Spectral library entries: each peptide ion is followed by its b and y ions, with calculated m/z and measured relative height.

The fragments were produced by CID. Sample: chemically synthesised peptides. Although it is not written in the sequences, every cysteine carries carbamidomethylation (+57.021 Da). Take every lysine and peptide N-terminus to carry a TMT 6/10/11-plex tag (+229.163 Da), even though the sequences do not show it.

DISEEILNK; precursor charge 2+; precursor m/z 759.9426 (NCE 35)
345.197 749 b1
376.276 320 y1
458.281 330 b2
490.319 539 y2
545.313 230 b3
603.403 739 y3
674.356 460 b4
716.487 549 y4
803.398 999 b5
845.529 450 y5
916.482 729 b6
974.572 240 y6
1029.567 500 b7
1061.604 729 y7
1143.609 250 b8
1174.688 360 y8

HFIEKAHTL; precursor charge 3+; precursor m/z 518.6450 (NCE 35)
233.150 51 y2
314.194 13 b3²⁺
367.229 51 b1
370.208 51 y3
378.716 13 b4²⁺
399.755 51 y5²⁺
441.246 538 y4
464.277 51 y6²⁺
514.298 26 b2
557.345 205 b5²⁺
592.863 999 b6²⁺
594.353 141 y8²⁺
627.382 51 b3
661.393 397 b7²⁺
711.917 13 b8²⁺
756.424 64 b4

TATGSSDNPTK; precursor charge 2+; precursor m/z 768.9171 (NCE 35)
331.218 80 b1
376.276 170 y1
402.255 110 b2
477.323 60 y2
503.303 100 b3
517.769 10 y8²⁺
560.324 60 b4
574.376 360 y3
603.812 10 y10²⁺
647.356 70 b5
688.419 929 y4
734.388 70 b6
803.446 50 y5
849.415 999 b7
890.478 70 y6
963.458 270 b8
977.510 60 y7
1034.532 150 y8
1060.511 10 b9
1135.579 130 y9
1161.558 70 b10
1206.616 110 y10

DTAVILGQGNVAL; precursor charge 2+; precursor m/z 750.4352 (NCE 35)
473.272 100 y5
517.282 100 b3
601.330 100 y6
616.350 550 b4
658.352 700 y7
729.434 650 b5
771.436 400 y8
842.518 999 b6
884.520 450 y9
899.540 100 b7
983.588 50 y10
1027.599 350 b8
1198.663 50 b10

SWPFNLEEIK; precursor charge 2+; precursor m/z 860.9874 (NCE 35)
317.202 240 b1
376.276 330 y1
489.360 290 y2
503.282 450 b2
561.324 20 y7²⁺
600.334 70 b3
609.850 50 y8²⁺
618.402 270 y3
702.890 170 y9²⁺
747.445 340 y4
974.572 240 y6
1103.572 160 b7
1121.640 90 y7
1218.693 999 y8
1232.615 230 b8
1345.699 160 b9
1404.772 110 y9